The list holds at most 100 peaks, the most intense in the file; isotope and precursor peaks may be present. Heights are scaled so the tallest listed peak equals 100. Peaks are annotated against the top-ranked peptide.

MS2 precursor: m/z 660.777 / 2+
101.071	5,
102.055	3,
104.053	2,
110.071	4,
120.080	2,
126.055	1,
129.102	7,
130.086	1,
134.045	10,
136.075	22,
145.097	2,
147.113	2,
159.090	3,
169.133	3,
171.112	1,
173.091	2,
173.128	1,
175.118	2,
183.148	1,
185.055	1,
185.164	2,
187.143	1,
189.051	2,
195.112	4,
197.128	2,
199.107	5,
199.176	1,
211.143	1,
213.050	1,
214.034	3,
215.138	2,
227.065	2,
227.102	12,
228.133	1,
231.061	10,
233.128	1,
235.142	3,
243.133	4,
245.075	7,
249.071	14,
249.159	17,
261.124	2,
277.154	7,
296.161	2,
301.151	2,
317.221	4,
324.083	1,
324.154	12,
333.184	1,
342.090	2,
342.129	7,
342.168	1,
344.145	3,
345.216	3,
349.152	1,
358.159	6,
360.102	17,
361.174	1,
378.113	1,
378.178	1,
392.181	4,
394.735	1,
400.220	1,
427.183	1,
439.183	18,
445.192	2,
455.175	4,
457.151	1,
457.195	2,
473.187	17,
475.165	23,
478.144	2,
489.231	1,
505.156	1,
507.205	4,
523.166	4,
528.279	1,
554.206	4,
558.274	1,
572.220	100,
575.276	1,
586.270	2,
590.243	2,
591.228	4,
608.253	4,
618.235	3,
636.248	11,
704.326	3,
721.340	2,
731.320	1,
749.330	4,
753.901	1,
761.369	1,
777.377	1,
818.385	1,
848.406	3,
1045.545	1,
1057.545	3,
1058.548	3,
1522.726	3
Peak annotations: 134.045 y_1; 249.071 y_2; 378.113 y_3; 475.165 y_4; 572.220 y_5; 277.154 b_2; 392.181 b_3; 507.205 b_4; 636.248 b_5; 749.330 b_6; 231.061 y_2-H2O; 360.102 y_3-H2O; 457.151 y_4-H2O; 554.206 y_5-H2O; 618.235 b_5-H2O; 731.320 b_6-H2O; 249.159 a_2; 608.253 a_5; 721.340 a_6; 183.148 int(LP-CO); 195.112 int(PP); 199.107 int(PE-CO); 211.143 int(LP); 215.138 int(EL-CO); 227.065 int(DE-H2O); 227.102 int(PE); 243.133 int(EL); 245.075 int(DE); 324.154 int(PPE); 342.129 int(PED); 344.145 int(IDD); 358.159 int(DEL); 439.183 int(PPED); 473.187 int(IDDE); 102.055 imm E; 136.075 imm Y
Interpretation: YIDDELPPEDD
Match confidence: 0.99
Modified residues: none
Elemental formula: C57H81N11O25
Bond coverage: 9 of 10
Source protein: Trafficking protein particle complex subunit BET3 (SMACR_07650, A0A8S8ZV87)
Location: 252-262
Species: Sordaria macrospora
Measured neutral mass: 1319.539 Da
Stretches of unproven order: Y1-I2

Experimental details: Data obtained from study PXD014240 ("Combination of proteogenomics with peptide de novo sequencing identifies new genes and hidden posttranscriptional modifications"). Source organism: Sordaria macrospora. Sample conditions: strain: R19027 (wild type); genotype: wild type; genome: PRJNA391581; material: mycelium; time: 7 days; medium: BMM liquid medium; method: trypsin digestion, pH 8. The enzyme used for digestion was trypsin.